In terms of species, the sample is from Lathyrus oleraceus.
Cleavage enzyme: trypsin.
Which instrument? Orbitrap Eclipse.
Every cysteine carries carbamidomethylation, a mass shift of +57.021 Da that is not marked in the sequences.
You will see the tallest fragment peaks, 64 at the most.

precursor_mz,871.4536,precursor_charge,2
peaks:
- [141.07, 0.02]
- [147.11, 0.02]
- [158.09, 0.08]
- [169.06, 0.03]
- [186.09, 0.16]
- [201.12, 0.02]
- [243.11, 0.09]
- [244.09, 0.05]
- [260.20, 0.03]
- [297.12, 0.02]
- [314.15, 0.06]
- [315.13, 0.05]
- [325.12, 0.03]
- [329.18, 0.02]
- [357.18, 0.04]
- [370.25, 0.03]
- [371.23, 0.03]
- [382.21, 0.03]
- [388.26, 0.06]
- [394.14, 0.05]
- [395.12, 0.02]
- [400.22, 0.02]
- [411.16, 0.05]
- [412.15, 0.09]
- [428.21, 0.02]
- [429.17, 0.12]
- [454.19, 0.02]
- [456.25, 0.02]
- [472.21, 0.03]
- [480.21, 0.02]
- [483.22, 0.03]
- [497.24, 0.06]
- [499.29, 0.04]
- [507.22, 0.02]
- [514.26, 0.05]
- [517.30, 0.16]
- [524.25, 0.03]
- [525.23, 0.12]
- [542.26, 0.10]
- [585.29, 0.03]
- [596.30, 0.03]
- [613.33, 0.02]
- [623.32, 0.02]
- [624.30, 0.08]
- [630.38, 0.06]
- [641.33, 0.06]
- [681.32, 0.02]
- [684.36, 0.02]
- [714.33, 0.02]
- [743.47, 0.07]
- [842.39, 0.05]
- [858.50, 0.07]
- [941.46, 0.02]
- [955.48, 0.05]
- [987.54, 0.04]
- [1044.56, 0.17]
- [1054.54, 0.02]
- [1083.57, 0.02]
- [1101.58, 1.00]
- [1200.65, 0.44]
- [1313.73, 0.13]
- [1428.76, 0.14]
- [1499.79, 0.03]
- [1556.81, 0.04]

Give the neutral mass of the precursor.
Applying (m/z − 1.00728) × 2 yields 1740.893 Da.

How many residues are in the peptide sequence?
Number of residues: 17.

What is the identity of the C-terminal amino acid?
Lysine, K.

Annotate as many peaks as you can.
147.11 (y1); 260.20 (y2); 388.26 (y3); 517.30 (y4); 630.38 (y5); 743.47 (y6); 858.50 (y7); 987.54 (y8); 1044.56 (y9); 1101.58 (y10); 1200.65 (y11); 1313.73 (y12); 1428.76 (y13); 1499.79 (y14); 1556.81 (y15); 186.09 (b2); 243.11 (b3); 314.15 (b4); 429.17 (b5); 542.26 (b6); 641.33 (b7); 370.25 (y3-H2O); 371.23 (y3-NH3); 499.29 (y4-H2O); 1083.57 (y10-H2O); 169.06 (b2-NH3); 297.12 (b4-NH3); 411.16 (b5-H2O); 412.15 (b5-NH3); 524.25 (b6-H2O); 525.23 (b6-NH3); 623.32 (b7-H2O); 624.30 (b7-NH3); 681.32 (b8-NH3); 158.09 (a2); 514.26 (a6); 613.33 (a7); 244.09 (internal GAD); 315.13 (internal AGAD); 357.18 (internal GADL)

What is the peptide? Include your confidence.
  NAGADLVGGEDLIEQIK [99%]